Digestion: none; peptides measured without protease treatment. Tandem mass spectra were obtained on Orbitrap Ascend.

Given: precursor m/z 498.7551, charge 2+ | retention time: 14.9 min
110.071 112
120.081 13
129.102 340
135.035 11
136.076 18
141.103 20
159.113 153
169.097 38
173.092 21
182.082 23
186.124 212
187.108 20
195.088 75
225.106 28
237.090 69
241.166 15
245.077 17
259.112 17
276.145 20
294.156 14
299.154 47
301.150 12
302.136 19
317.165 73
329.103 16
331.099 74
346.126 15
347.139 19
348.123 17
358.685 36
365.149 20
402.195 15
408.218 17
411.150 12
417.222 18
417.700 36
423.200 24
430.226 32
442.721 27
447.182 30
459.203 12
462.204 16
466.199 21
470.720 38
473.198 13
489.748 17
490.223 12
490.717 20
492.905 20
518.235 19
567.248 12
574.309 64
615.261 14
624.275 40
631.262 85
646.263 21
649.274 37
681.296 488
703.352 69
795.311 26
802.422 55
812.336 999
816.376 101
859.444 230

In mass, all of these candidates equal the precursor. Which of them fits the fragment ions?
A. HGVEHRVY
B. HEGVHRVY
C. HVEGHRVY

HGVEHRVY, candidate A. Compare the matched b and y ions: 11 for A, 7 for B and 7 for C.

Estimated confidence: near certain
Identified fragments:
H immonium	110.071
Y immonium	136.076
y1	182.082
b2	195.088
b3-18	276.145
b3	294.156
b6^2	358.685
b7^2	408.218
b4	423.200
y7^2	430.226
precursor-18^2	489.748
y4	574.309
y5	703.352
y6	802.422
y7	859.444
Further peaks fit a co-eluting peptide: GKMGGRNDY (2+), giving b2 186.124, b3 317.165, y3 411.150, y5 624.275, y6 681.296, y7 812.336, b8 816.376